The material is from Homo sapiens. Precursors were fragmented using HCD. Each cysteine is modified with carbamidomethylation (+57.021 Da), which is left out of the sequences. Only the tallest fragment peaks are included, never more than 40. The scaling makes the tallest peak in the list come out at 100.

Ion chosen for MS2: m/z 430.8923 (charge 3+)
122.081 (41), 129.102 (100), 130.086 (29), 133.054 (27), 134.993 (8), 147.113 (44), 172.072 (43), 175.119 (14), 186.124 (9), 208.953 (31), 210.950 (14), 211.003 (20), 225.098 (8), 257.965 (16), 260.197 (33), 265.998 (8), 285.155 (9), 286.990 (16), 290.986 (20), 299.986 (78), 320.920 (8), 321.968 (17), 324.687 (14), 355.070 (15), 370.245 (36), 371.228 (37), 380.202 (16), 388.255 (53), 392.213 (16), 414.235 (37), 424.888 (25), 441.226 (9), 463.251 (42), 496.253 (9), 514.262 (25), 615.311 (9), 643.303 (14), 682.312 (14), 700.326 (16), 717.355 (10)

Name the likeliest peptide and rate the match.
ELRDEGKASSAK
Match confidence: near certain, 99%

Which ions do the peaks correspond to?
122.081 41 none
129.102 100 y1-H2O
130.086 29 y1-NH3
133.054 27 none
134.993 8 none
147.113 44 y1
172.072 43 none
175.119 14 none
186.124 9 none
208.953 31 none
210.950 14 none
211.003 20 none
225.098 8 none
257.965 16 none
260.197 33 none
265.998 8 none
285.155 9 none
286.990 16 none
290.986 20 none
299.986 78 none
320.920 8 none
321.968 17 none
324.687 14 y7^2
355.070 15 none
370.245 36 none
371.228 37 none
380.202 16 y8-H2O^2
388.255 53 none
392.213 16 y4
414.235 37 none
424.888 25 parent-H2O^3
441.226 9 b8-H2O^2
463.251 42 y5
496.253 9 b4-H2O
514.262 25 b4
615.311 9 a5
643.303 14 b5
682.312 14 b6-H2O
700.326 16 b6
717.355 10 none

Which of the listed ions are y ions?
y1, y4, y5 and y7.